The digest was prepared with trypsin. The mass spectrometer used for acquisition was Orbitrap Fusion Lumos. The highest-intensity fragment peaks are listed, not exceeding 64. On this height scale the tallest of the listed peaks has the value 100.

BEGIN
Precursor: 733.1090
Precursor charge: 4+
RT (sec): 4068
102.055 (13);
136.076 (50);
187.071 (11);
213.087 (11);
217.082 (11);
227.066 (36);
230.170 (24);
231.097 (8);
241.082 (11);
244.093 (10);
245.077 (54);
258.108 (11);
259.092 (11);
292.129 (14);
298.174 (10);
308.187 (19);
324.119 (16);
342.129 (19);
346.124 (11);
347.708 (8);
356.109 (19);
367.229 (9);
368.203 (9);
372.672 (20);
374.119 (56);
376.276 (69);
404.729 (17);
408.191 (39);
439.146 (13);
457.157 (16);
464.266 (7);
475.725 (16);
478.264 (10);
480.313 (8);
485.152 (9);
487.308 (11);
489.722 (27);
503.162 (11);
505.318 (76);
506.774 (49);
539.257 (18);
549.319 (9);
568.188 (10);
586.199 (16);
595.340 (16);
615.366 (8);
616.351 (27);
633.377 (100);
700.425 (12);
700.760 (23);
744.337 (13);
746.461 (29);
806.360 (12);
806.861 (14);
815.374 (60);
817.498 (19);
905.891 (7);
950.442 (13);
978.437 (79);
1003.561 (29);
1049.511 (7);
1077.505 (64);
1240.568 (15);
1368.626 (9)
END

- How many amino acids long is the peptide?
  21 residues.

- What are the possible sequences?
    (+229.16)-HIDC(+45.99)AYVYQNESEVGEAIQEK(+229.16) [0.98]

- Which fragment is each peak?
    102.055 immonium E
  136.076 immonium Y
  187.071 int(GE)
  217.082 int(ES)
  230.170 cleaved tag
  244.093 int(NE)
  258.108 int(QE)
  292.129 int(YQ)
  298.174 b3^2
  308.187 y3-18^2
  346.124 int(ESE)
  367.229 b1
  372.672 b4^2
  376.276 y1
  408.191 b5^2
  480.313 b2
  487.308 y2-18
  489.722 b6^2
  505.318 y2
  539.257 b7^2
  595.340 b3
  615.366 y3-18
  633.377 y3
  744.337 b4
  746.461 y4
  806.360 b11^2
  806.861 b11^2+i
  815.374 b5
  817.498 y5
  905.891 b13-17^2
  950.442 a6
  978.437 b6
  1003.561 y7
  1049.511 y16-17^2
  1077.505 b7
  1240.568 b8
  1368.626 b9

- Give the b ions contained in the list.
  b1, b2, b3, b4, b5, b6, b7, b8, b9 and b11.

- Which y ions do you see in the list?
  y1, y2, y3, y4, y5 and y7.

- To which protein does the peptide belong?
  aldose reductase (Akr1b10, Q8BIV6), residues 42 to 62.